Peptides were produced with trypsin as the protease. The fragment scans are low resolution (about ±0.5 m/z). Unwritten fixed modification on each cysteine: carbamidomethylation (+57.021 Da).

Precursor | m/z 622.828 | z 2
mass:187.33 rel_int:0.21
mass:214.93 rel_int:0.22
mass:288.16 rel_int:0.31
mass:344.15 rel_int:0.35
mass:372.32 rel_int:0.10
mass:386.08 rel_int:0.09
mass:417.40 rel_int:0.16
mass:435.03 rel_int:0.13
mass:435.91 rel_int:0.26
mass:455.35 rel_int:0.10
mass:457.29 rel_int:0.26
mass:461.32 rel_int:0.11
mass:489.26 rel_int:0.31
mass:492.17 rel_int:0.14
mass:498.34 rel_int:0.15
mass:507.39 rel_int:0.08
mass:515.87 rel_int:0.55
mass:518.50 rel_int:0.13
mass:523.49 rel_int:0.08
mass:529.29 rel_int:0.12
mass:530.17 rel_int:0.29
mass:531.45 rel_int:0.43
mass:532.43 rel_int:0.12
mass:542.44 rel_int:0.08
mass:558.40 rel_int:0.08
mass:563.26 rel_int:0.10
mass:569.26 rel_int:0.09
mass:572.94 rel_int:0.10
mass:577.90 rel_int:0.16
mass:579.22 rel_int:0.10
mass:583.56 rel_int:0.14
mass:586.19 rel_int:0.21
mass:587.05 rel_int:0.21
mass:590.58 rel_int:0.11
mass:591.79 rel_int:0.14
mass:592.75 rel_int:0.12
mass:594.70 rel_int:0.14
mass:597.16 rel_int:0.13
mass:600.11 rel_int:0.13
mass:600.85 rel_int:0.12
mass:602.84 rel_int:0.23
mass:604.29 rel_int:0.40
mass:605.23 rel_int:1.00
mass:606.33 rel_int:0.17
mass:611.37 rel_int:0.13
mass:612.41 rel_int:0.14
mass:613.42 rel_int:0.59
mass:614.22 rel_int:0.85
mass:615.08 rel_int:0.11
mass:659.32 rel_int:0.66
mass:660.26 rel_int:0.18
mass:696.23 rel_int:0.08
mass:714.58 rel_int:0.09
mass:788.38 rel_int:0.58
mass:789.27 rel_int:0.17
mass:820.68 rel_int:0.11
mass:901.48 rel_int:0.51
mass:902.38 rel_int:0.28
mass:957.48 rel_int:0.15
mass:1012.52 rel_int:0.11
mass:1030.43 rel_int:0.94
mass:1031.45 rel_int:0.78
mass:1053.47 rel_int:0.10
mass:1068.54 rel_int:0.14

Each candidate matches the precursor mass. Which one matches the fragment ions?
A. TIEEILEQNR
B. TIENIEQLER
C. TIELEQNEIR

Option C. Series b and y, matched ions: 8 for A, 6 for B and 14 for C.

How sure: 0.99
Fragment ions:
- 1030.43: y8
- 614.22: precursor-H2O 2+
- 1031.45: y8 isotope
- 659.32: y5
- 788.38: y6
- 515.87: y8 2+
- 901.48: y7
- 531.45: y4
- 344.15: b3
- 288.16: y2
- 902.38: y7 isotope
- 457.29: b4
- 586.19: b5
- 660.26: y5 isotope
- 789.27: y6 isotope
- 957.48: b8
- 532.43: y4 isotope
- 1012.52: y8-H2O
- 1053.47: b9-NH3